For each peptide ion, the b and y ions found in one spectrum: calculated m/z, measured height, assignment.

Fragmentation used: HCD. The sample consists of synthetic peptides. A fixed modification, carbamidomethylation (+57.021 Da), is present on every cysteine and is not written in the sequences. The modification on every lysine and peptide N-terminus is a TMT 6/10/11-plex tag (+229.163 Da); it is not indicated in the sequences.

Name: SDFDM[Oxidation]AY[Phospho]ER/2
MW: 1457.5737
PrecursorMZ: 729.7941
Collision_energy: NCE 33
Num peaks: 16
175.119 589 y1+
304.162 70 y2+
317.202 160 b1+
432.229 709 b2+
547.191 40 y3+
579.298 100 b3+
618.228 110 y4+
694.325 999 b4+
765.264 240 y5+
841.360 60 b5+
880.291 20 y6+
912.397 80 b6+
1027.359 100 y7+
1142.386 20 y8+
1155.427 20 b7+
1284.469 70 b8+

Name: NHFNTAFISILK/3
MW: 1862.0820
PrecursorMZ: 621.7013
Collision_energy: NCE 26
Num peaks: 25
301.726 10 y3++
371.695 80 b4++
376.276 350 y1+
422.219 200 b5++
457.738 719 b6++
481.272 30 b2+
489.360 799 y2+
531.272 969 b7++
587.814 290 b8++
602.444 310 y3+
628.340 30 b3+
631.330 270 b9++
687.872 20 b10++
689.476 999 y4+
742.383 30 b4+
744.414 10 b11++
802.560 330 y5+
843.431 30 b5+
914.468 150 b6+
949.628 200 y6+
1020.665 40 y7+
1061.537 170 b7+
1121.713 10 y8+
1174.621 50 b8+
1261.653 10 b9+

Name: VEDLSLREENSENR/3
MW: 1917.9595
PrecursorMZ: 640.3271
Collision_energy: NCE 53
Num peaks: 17
175.119 769 y1+
253.122 10 y4++
289.162 480 y2+
329.239 370 b1+
418.204 40 y3+
458.281 320 b2+
505.237 60 y4+
521.808 10 b7++
573.308 999 b3+
586.330 10 b8++
619.279 50 y5+
686.392 120 b4+
748.322 30 y6+
773.424 110 b5+
877.365 40 y7+
886.508 10 b6+
1146.550 10 y9+

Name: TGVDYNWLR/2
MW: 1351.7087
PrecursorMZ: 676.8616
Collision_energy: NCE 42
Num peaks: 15
175.119 879 y1+
288.203 140 y2+
331.218 200 b1+
388.239 220 b2+
474.282 100 y3+
487.308 220 b3+
588.325 60 y4+
602.335 999 b4+
751.389 679 y5+
765.398 250 b5+
866.416 70 y6+
879.441 480 b6+
1022.505 110 y8+
1065.520 40 b7+
1178.604 50 b8+

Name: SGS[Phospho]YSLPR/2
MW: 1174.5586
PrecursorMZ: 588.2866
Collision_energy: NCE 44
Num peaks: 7
175.119 889 y1+
272.172 999 y2+
317.202 240 b1+
374.224 220 b2+
385.256 170 y3+
472.288 140 y4+
635.351 120 y5+